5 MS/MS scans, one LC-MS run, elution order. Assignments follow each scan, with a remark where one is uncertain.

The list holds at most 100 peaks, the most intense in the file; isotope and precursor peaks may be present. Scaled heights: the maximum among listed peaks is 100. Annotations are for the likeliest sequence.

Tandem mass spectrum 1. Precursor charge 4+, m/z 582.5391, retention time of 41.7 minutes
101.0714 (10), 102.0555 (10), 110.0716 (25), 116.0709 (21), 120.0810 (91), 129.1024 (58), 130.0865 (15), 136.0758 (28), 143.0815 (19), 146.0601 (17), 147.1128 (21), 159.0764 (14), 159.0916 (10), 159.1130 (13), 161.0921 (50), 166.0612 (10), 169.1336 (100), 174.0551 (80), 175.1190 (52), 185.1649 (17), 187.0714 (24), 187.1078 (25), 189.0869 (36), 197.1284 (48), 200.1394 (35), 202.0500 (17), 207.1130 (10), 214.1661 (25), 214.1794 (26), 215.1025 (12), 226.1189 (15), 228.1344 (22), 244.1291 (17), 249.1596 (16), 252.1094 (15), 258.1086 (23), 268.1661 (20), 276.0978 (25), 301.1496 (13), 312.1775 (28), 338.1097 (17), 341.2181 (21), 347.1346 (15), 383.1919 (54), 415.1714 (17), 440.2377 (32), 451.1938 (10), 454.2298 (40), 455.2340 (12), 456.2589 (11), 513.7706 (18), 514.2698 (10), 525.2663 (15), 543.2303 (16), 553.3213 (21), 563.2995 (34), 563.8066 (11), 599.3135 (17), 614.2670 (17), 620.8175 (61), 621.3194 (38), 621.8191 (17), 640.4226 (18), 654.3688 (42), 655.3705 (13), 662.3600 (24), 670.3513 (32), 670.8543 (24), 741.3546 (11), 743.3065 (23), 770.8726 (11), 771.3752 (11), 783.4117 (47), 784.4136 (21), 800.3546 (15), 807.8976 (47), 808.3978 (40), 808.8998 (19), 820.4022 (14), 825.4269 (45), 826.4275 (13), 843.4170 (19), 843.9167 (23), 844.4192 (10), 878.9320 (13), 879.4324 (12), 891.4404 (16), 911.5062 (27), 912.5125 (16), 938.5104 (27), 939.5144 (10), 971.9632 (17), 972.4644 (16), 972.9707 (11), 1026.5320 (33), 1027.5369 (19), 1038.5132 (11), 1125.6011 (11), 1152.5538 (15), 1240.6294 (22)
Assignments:
ion	m/z
y_1	175.12
y_2	312.18
y_3	440.24
y_4	553.32
y_5	654.37
y_6	783.41
y_7	911.51
y_7++	456.26
y_8	1026.53
y_8++	513.77
y_9	1125.60
y_9++	563.30
y_10	1240.63
y_10++	620.82
y_11++	670.35
y_13++	807.90
y_14++	843.42
y_15++	878.93
y_17++	971.96
b_2	189.09
y_12-NH3++	770.87
a_2	161.09
internal ADA	258.11
internal PVA	268.17
internal AGW(+31.99)	347.13
internal PVAD	383.19
internal PVADA	454.23
internal PVADAA	525.27
Q immonium	101.07
E immonium	102.06
H immonium	110.07
W immonium	159.09
internal PVADA iso1	455.23
y_8++ iso1	514.27
y_9++ iso1	563.81
y_10++ iso1	621.32
y_10++ iso2	621.82
y_5 iso1	655.37
y_11++ iso1	670.85
y_12-NH3++ iso1	771.38
y_6 iso1	784.41
y_13++ iso1	808.40
y_13++ iso2	808.90
y_14++ iso1	843.92
y_14++ iso2	844.42
y_15++ iso1	879.43
y_7 iso1	912.51
y_17++ iso1	972.46
y_17++ iso2	972.97
y_8 iso1	1027.54
Likeliest peptide: TSPVADAAGW(+31.99)VDVDKETLQHR
Reliability: probable, 90%
Calculated mass: 2326.1190 Da | Explained intensity: 50% | Organism: Homo sapiens

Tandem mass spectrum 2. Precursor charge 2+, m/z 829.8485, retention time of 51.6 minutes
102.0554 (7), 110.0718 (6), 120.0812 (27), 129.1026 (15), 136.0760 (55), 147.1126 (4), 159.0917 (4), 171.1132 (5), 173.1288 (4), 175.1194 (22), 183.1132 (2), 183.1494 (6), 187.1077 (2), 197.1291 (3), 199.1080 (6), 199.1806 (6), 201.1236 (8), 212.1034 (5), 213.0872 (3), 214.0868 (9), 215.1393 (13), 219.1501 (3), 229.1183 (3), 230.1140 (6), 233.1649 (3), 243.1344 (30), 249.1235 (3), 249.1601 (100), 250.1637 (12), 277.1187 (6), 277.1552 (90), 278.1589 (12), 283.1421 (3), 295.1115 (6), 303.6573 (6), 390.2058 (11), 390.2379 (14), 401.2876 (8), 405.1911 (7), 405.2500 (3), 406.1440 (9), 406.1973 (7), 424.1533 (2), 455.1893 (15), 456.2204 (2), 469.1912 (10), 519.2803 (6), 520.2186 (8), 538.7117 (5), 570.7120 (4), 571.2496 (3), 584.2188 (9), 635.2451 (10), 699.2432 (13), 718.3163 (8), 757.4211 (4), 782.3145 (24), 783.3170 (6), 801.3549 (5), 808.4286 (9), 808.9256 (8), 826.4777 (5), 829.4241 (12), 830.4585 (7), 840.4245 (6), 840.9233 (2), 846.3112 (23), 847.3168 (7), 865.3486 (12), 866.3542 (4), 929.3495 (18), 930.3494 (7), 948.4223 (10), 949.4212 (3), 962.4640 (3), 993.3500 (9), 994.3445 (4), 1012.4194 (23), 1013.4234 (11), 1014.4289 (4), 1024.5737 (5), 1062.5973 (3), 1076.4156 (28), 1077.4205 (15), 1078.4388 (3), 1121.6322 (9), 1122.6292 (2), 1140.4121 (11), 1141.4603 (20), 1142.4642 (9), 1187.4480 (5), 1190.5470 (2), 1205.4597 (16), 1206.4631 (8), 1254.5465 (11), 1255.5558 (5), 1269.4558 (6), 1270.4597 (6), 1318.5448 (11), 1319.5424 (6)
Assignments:
ion	m/z
y_1	175.12
y_3	469.19
y_4	584.22
y_5	699.24
y_6	846.31
y_7	993.35
y_8	1140.41
y_8++	570.71
y_9	1269.46
b_2	277.16
b_3	390.24
b_4	519.28
y_7-CH4SO	929.35
y_8-CH4SO	1076.42
y_8-CH4SO++	538.71
y_9-CH4SO	1205.46
y_10-CH4SO	1318.54
a_2	249.16
internal LE-CO	215.14
internal LE	243.13
internal EF-CO	249.12
internal EF	277.12
internal FM(+15.99)	295.11
internal LEF	390.21
internal EFM(+15.99)-H2O	406.14
internal YLE	406.20
internal EFM(+15.99)	424.15
E immonium	102.06
F immonium	120.08
Y immonium	136.08
a_2 iso1	250.16
b_2 iso1	278.16
y_6 iso1	847.32
y_7-CH4SO iso1	930.35
y_7 iso1	994.34
y_8-CH4SO iso1	1077.42
y_9-CH4SO iso1	1206.46
y_9 iso1	1270.46
y_10-CH4SO iso1	1319.54
Likeliest peptide: LYLEFM(+15.99)FDDMM(+31.99)R
Reliability: uncertain, 45%
Lower-ranked matches: LYLEFM(+15.99)FDDM(+31.99)MR (uncertain, 45%)

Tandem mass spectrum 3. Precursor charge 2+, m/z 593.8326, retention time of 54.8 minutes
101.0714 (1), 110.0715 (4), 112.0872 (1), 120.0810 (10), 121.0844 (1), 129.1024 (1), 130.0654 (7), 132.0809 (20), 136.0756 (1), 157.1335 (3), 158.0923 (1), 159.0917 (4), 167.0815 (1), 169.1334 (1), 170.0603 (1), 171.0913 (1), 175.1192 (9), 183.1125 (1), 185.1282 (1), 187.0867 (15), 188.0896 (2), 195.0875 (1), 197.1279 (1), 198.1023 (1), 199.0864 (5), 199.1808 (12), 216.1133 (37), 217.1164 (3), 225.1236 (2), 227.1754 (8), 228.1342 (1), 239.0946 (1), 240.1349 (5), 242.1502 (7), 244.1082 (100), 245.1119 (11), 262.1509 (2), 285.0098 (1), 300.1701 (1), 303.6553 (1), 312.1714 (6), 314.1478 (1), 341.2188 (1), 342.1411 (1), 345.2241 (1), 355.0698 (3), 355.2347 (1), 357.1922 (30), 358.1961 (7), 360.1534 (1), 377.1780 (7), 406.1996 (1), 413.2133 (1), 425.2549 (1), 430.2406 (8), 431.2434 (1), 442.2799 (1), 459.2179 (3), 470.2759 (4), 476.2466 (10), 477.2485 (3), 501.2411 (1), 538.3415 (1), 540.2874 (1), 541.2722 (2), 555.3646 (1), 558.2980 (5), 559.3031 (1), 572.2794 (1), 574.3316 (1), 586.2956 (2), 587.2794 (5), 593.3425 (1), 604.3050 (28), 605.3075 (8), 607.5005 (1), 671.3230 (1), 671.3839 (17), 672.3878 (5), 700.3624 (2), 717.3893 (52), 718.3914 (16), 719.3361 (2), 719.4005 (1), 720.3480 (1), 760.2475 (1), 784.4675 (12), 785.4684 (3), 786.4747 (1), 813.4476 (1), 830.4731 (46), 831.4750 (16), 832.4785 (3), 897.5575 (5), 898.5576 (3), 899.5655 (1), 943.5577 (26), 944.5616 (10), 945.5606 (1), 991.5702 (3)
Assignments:
ion	m/z
y_1	175.12
y_2	262.15
y_3	377.18
y_4	476.25
y_5	604.31
y_6	717.39
y_7	830.47
y_8	943.56
b_2	244.11
b_3	357.19
b_4	470.28
y_1-NH3	158.09
y_3-NH3	360.15
y_4-NH3	459.22
y_5-H2O	586.30
y_5-NH3	587.28
y_6-NH3	700.36
y_7-NH3	813.45
a_2	216.11
a_4	442.28
internal LL-CO	199.18
internal LL	227.18
internal QV	228.13
internal LQ	242.15
internal WL	300.17
internal LQV	341.22
internal LLQ	355.23
Q immonium	101.07
R-NH3 immonium	112.09
W immonium	159.09
a_2 iso1	217.12
b_2 iso1	245.11
b_3 iso1	358.20
y_4 iso1	477.25
y_5 iso1	605.31
y_6 iso1	718.39
y_6 iso2	719.40
y_7 iso1	831.48
y_7 iso2	832.48
y_8 iso1	944.56
y_8 iso2	945.56
Likeliest peptide: GWLLLQVS(+27.99)SR
Reliability: probable, 85%
Lower-ranked matches: GWLLLQVSS(+27.99)R (outside chance, 5%)
Calculated mass: 1185.6506 Da | Explained intensity: 72%

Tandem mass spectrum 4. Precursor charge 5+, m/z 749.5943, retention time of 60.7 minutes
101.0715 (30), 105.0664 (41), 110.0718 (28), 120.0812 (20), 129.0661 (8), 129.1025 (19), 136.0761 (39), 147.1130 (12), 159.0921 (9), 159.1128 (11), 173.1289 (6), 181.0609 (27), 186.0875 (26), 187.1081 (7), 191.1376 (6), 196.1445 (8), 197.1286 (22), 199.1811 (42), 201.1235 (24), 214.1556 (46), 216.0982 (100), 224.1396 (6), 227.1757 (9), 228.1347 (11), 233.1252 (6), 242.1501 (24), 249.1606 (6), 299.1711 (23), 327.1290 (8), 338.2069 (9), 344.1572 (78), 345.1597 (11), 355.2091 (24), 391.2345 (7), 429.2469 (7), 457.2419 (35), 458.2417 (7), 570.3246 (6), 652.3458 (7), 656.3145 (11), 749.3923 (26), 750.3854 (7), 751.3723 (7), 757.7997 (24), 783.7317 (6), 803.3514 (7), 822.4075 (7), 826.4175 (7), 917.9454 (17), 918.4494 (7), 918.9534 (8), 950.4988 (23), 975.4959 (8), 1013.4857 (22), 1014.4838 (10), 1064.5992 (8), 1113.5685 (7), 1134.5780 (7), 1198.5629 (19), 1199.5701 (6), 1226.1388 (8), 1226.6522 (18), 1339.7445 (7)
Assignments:
ion	m/z
y_1	147.11
y_3	355.21
y_5	656.31
y_6	803.35
y_8	1013.49
y_10	1198.56
y_16++	917.95
y_21++	1226.14
b_2	216.10
b_3	344.16
b_4	457.24
b_5	570.32
y_1-H2O	129.10
y_2-NH3	201.12
b_3-NH3	327.13
a_4	429.25
precursor^5	749.39
internal GQ	186.09
internal II-CO	199.18
internal QI-CO	214.16
internal II	227.18
internal NI	228.13
internal QI	242.15
internal IGQ	299.17
Q immonium	101.07
H immonium	110.07
Y immonium	136.08
W immonium	159.09
b_3 iso1	345.16
b_4 iso1	458.24
y_16++ iso1	918.45
y_16++ iso2	918.95
y_8 iso1	1014.48
y_10 iso1	1199.57
Likeliest peptide: SQQIIGQLSSLHNIYLIASIDHLNAPLM(+15.99)WDHAK isolated at M+1
Reliability: probable, 85%
Lower-ranked matches: none of these (outside chance, 15%)
Calculated mass: 3741.9301 Da | Explained intensity: 70% | Organism: Homo sapiens

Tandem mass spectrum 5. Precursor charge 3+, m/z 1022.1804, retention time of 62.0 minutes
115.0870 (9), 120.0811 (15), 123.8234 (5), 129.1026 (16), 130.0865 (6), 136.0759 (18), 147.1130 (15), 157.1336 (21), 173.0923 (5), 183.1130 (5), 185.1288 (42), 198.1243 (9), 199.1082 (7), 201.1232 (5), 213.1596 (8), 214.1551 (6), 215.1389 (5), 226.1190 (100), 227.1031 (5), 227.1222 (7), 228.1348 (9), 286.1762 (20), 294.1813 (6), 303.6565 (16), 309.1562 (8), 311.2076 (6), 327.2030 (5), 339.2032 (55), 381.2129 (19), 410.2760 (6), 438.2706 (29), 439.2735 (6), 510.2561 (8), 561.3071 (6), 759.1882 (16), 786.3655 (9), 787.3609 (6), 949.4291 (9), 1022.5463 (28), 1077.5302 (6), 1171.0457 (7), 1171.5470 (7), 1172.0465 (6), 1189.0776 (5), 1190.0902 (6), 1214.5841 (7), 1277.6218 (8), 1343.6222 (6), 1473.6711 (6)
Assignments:
ion	m/z
y_1	147.11
y_2	294.18
y_3	381.21
y_4	510.26
y_6	786.37
y_7	949.43
y_8	1077.53
y_9	1214.58
y_10	1343.62
y_18++	1171.05
b_2	185.13
b_3	286.18
y_1-H2O	129.10
y_1-NH3	130.09
a_2	157.13
internal VIN	327.20
internal PQI	339.20
internal PQIV	438.27
F immonium	120.08
Y immonium	136.08
internal PQIV iso1	439.27
y_18++ iso1	1171.55
y_18++ iso2	1172.05
Likeliest peptide: IATPQIVINYAM(+15.99)FLEEHKYFEESFK isolated at M+1
Reliability: secure, 99%
Calculated mass: 3062.5099 Da | Explained intensity: 53% | Organism: Homo sapiens

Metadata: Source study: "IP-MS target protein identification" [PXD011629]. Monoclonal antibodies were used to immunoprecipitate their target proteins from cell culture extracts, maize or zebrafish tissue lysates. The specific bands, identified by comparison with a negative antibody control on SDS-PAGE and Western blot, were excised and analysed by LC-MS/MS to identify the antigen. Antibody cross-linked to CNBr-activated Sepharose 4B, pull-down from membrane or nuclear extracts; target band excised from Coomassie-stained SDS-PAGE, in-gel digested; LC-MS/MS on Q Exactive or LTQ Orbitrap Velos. Conditions of this sample: material: SDS-PAGE gel band of immunoprecipitate; treatment: immunoprecipitation with monoclonal antibody; extract: antibody pull-down, in-gel digest. The enzyme used for digestion was trypsin. MS2 fragmentation method: HCD.